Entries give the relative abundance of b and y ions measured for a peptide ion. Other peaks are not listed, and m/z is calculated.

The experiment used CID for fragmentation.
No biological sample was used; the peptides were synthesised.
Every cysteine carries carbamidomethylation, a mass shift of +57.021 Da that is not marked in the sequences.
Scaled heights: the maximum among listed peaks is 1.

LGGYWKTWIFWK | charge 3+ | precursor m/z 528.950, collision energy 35
171.113, int 0.03 = b_2
228.134, int 0.01 = b_3
297.176, int 0.01 = y_4(2+)
333.192, int 0.02 = y_2
390.216, int 0.02 = y_5(2+)
391.198, int 0.03 = b_4
440.739, int 0.02 = y_6(2+)
480.261, int 0.11 = y_3
496.753, int 0.05 = b_8(2+)
504.787, int 0.04 = y_7(2+)
553.295, int 0.01 = b_9(2+)
577.277, int 0.03 = b_5
593.345, int 0.10 = y_4
597.827, int 0.18 = y_8(2+)
679.358, int 0.07 = y_9(2+)
705.372, int 0.03 = b_6
707.869, int 0.68 = y_10(2+)
736.380, int 1.00 = y_11(2+)
779.424, int 0.03 = y_5
806.420, int 0.02 = b_7
880.472, int 0.03 = y_6
992.499, int 0.02 = b_8

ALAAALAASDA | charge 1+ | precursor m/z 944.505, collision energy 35
327.203, int 0.03 = b_4
398.240, int 0.08 = b_5
511.324, int 0.25 = b_6
547.272, int 0.05 = y_6
582.361, int 0.46 = b_7
618.309, int 0.04 = y_7
653.398, int 1.00 = b_8
689.346, int 0.03 = y_8
740.430, int 0.47 = b_9
760.384, int 0.03 = y_9
855.457, int 0.96 = b_10
873.468, int 0.04 = y_10

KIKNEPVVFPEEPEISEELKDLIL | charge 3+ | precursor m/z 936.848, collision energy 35
355.713, int 0.04 = b_6(2+)
405.248, int 0.02 = b_7(2+)
454.782, int 0.17 = b_8(2+)
528.316, int 0.19 = b_9(2+)
576.842, int 0.04 = b_10(2+)
601.392, int 0.06 = y_5
613.367, int 0.04 = b_5
641.364, int 0.04 = b_11(2+)
699.890, int 0.09 = y_12(2+)
705.885, int 0.51 = b_12(2+)
714.476, int 0.04 = y_6
754.411, int 0.02 = b_13(2+)
764.411, int 0.02 = y_13(2+)
809.488, int 0.09 = b_7
818.933, int 0.21 = b_14(2+)
828.933, int 0.06 = y_14(2+)
843.519, int 0.09 = y_7
875.475, int 0.34 = b_15(2+)
877.459, int 0.43 = y_15(2+)
908.556, int 0.28 = b_8
918.991, int 0.15 = b_16(2+)
950.993, int 0.11 = y_16(2+)
972.561, int 0.04 = y_8
983.512, int 0.11 = b_17(2+)
1048.033, int 0.17 = b_18(2+)
1055.625, int 0.40 = b_9
1059.593, int 0.11 = y_9
1104.575, int 0.34 = b_19(2+)
1163.109, int 0.02 = y_20(2+)
1168.623, int 0.21 = b_20(2+)
1172.677, int 0.04 = y_10
1220.131, int 0.02 = y_21(2+)
1226.136, int 0.09 = b_21(2+)
1281.720, int 0.04 = b_11
1282.678, int 1.00 = b_22(2+)
1284.178, int 0.89 = y_22(2+)
1301.720, int 0.02 = y_11
1339.220, int 0.21 = b_23(2+)
1340.720, int 0.23 = y_23(2+)
1398.773, int 0.15 = y_12
1410.763, int 0.11 = b_12
1753.911, int 0.02 = y_15

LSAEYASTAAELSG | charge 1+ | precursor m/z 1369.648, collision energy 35
635.304, int 0.05 = b_6
648.320, int 0.03 = y_7
722.336, int 0.02 = b_7
735.352, int 0.06 = y_8
806.389, int 0.02 = y_9
823.383, int 0.06 = b_8
894.420, int 0.20 = b_9
965.457, int 0.17 = b_10
969.452, int 0.04 = y_10
1094.500, int 0.88 = b_11
1169.532, int 0.02 = y_12
1207.584, int 1.00 = b_12
1294.616, int 0.79 = b_13

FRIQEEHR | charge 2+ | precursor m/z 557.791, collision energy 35
175.119, int 0.22 = y_1
304.177, int 0.06 = b_2
312.178, int 0.69 = y_2
406.206, int 0.02 = y_6(2+)
417.261, int 0.02 = b_3
441.220, int 0.18 = y_3
470.735, int 0.06 = b_7(2+)
484.257, int 0.02 = y_7(2+)
545.319, int 0.07 = b_4
570.263, int 0.04 = y_4
674.362, int 0.27 = b_5
698.322, int 0.06 = y_5
803.405, int 1.00 = b_6
811.406, int 0.20 = y_6
940.464, int 0.39 = b_7

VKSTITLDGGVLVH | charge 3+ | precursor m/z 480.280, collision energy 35
156.077, int 0.06 = y_1
184.618, int 0.01 = y_3(2+)
208.629, int 0.01 = b_4(2+)
228.171, int 0.08 = b_2
234.152, int 0.06 = y_4(2+)
255.145, int 0.11 = y_2
262.663, int 0.03 = y_5(2+)
265.171, int 0.02 = b_5(2+)
291.174, int 0.12 = y_6(2+)
315.203, int 0.24 = b_3
348.687, int 0.24 = y_7(2+)
368.229, int 0.77 = y_3
372.237, int 0.29 = b_7(2+)
405.229, int 0.34 = y_8(2+)
416.250, int 0.09 = b_4
429.750, int 1.00 = b_8(2+)
455.753, int 0.27 = y_9(2+)
458.261, int 0.28 = b_9(2+)
467.298, int 0.24 = y_4
486.772, int 0.02 = b_10(2+)
512.295, int 0.11 = y_10(2+)
524.319, int 0.31 = y_5
529.334, int 0.28 = b_5
536.306, int 0.09 = b_11(2+)
562.819, int 0.07 = y_11(2+)
581.341, int 0.75 = y_6
592.848, int 0.17 = b_12(2+)
606.335, int 0.12 = y_12(2+)
630.382, int 0.34 = b_6
642.382, int 0.06 = b_13(2+)
670.383, int 0.07 = y_13(2+)
696.367, int 0.65 = y_7
743.466, int 0.22 = b_7
809.452, int 0.06 = y_8
858.493, int 0.08 = b_8
910.499, int 0.02 = y_9
915.515, int 0.02 = b_9

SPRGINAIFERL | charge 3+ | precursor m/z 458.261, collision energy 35
282.661, int 0.17 = y_4(2+)
288.203, int 0.02 = y_2
313.174, int 0.01 = b_6(2+)
339.203, int 0.15 = y_5(2+)
341.193, int 0.02 = b_3
348.693, int 0.25 = b_7(2+)
405.235, int 0.92 = b_8(2+)
417.246, int 0.11 = y_3
431.743, int 0.02 = y_7(2+)
478.769, int 0.06 = b_9(2+)
511.299, int 0.02 = b_5
543.291, int 0.02 = b_10(2+)
564.314, int 1.00 = y_4
621.341, int 0.04 = b_11(2+)
625.342, int 0.03 = b_6
677.398, int 0.06 = y_5
696.379, int 0.24 = b_7
748.435, int 0.01 = y_6
809.463, int 0.05 = b_8

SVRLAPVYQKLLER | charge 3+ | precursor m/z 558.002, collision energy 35
175.119, int 0.08 = y_1
264.169, int 0.02 = b_5(2+)
304.162, int 0.06 = y_2
312.695, int 0.15 = b_6(2+)
329.716, int 0.06 = y_5(2+)
343.209, int 0.04 = b_3
362.229, int 0.02 = b_7(2+)
393.745, int 0.06 = y_6(2+)
417.246, int 0.31 = y_3
443.761, int 0.04 = b_8(2+)
456.293, int 0.15 = b_4
475.277, int 0.33 = y_7(2+)
507.790, int 0.02 = b_9(2+)
524.811, int 0.04 = y_8(2+)
527.330, int 0.92 = b_5
530.330, int 1.00 = y_4
571.838, int 0.06 = b_10(2+)
573.338, int 0.29 = y_9(2+)
608.856, int 0.06 = y_10(2+)
624.383, int 0.06 = b_6
628.380, int 0.21 = b_11(2+)
658.425, int 0.67 = y_5
665.398, int 0.06 = y_11(2+)
684.922, int 0.06 = b_12(2+)
723.451, int 0.94 = b_7
743.449, int 0.10 = y_12(2+)
749.443, int 0.10 = b_13(2+)
786.483, int 0.38 = y_6
886.515, int 0.29 = b_8
949.547, int 0.27 = y_7
1014.573, int 0.27 = b_9
1048.615, int 0.04 = y_8
1145.668, int 0.04 = y_9

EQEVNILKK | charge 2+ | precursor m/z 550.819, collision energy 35
477.766, int 0.25 = b_8(2+)
486.219, int 0.50 = b_4
615.419, int 0.75 = y_5
714.487, int 0.75 = y_6
843.530, int 1.00 = y_7

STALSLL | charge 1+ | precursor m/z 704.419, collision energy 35
260.124, int 0.02 = b_3
332.218, int 0.02 = y_3
373.208, int 0.11 = b_4
445.302, int 0.05 = y_4
460.240, int 0.20 = b_5
516.339, int 0.06 = y_5
573.324, int 1.00 = b_6